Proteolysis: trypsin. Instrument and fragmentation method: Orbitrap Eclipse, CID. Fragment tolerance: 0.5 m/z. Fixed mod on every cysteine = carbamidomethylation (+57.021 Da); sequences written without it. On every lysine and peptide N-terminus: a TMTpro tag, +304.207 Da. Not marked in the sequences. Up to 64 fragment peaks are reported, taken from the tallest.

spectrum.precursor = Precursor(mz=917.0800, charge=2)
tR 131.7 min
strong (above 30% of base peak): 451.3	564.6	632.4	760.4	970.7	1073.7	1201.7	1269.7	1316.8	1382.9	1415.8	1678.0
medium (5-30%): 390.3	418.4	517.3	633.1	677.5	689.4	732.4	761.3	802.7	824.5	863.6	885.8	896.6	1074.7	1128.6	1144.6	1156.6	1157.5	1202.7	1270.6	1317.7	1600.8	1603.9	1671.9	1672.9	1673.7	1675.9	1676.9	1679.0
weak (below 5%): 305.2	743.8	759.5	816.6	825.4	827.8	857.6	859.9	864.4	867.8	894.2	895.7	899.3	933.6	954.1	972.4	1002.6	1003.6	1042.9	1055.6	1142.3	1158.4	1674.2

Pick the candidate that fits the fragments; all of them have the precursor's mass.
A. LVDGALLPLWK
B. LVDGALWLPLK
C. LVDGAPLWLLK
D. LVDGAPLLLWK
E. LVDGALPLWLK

C.

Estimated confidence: 0.99
Peak identities:
390.3	a1
418.4	b1
451.3	y1
517.3	b2
564.6	y2
632.4	b3
677.5	y3
689.4	b4
732.4	a5
760.4	b5
761.3	b5 isotope
857.6	b6
863.6	y4
864.4	y4 isotope
970.7	b7
1055.6	y6-H2O
1073.7	y6
1074.7	y6 isotope
1128.6	a8
1144.6	y7
1156.6	b8
1157.5	b8 isotope
1201.7	y8
1202.7	y8 isotope
1269.7	b9
1270.6	b9 isotope
1316.8	y9
1317.7	y9 isotope
1382.9	b10
1415.8	y10